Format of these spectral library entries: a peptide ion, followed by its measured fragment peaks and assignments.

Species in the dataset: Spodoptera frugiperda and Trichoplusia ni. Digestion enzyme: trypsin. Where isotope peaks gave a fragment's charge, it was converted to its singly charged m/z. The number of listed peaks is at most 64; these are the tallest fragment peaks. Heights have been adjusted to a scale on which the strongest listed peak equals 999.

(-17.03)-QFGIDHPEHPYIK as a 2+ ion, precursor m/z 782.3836
- 123.795;30
- 129.102;134 y1-18
- 136.074;27 imm Y
- 143.117;34
- 147.113;148 y1
- 155.080;29
- 177.489;38
- 185.319;39
- 225.098;63
- 233.129;147 int(PY-28)
- 251.150;41
- 260.198;156 y2
- 261.123;215 int(PY)
- 303.545;33
- 364.163;141 int(HPE)
- 401.220;38
- 414.821;39
- 423.261;60 y3
- 461.219;41
- 509.225;56
- 511.273;60
- 520.315;442 y4
- 522.732;196 b9^2+
- 652.787;128 b11^2+
- 653.302;254 a6
- 681.301;309 b6
- 773.374;54 prec-18^2+
- 813.333;44
- 879.411;45
- 883.466;639 y7
- 907.398;119 b8
- 1016.461;274 a9
- 1044.451;800 b9
- 1135.547;62 y9
- 1276.568;63
- 1276.577;581 a11
- 1304.569;66 b11
- 1563.756;999 prec
Est. probability: 99%

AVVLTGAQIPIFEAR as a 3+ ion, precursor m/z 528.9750
- 143.118;82 a2
- 147.113;10
- 159.077;10 int(TG)
- 171.113;96 b2
- 175.118;37 y1
- 178.209;22
- 178.236;36
- 183.150;67 int(IP-28)
- 185.164;14 int(VL-28)
- 211.144;47 int(IP)
- 213.159;14 int(VL)
- 228.135;12
- 246.156;49 y2
- 257.124;17 int(GAQ)
- 270.181;62 b3
- 337.836;10
- 358.173;49 y3-17
- 383.263;12 b4
- 449.741;28
- 466.301;10 b5-18
- 471.257;51
- 484.313;14 b5
- 513.305;10
- 522.268;183 y4
- 541.331;26 b6
- 570.319;17
- 602.357;11
- 612.374;57 b7
- 635.352;65 y5
- 715.386;12 y6-17
- 732.404;999 y6
- 740.433;41 b8
- 788.426;76
- 845.490;55 y7
- 899.456;13
- 916.495;17
- 966.025;11
- 973.536;12 y8
- 1202.651;11 y11
Est. probability: 99%

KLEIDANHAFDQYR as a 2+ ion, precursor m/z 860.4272
- 122.213;22
- 126.690;27
- 129.102;48
- 153.505;28
- 174.214;26
- 178.209;133
- 200.140;55
- 216.973;36
- 238.784;28
- 243.132;35 int(LE)
- 257.509;29
- 466.243;71 y3
- 575.979;35
- 599.337;45 b5
- 728.333;104 y5
- 731.314;39 y12-17^2+
- 740.341;35
- 796.370;125 y13^2+
- 799.370;70 y6
- 851.912;68 prec-17^2+
- 936.425;72 y7
- 1050.490;110 y8
- 1121.521;157 y9
- 1236.541;426 y10
- 1349.608;69 y11
- 1350.642;43
- 1363.674;46
- 1478.654;117 y12
- 1592.759;47
- 1719.845;999 prec
Est. probability: 99%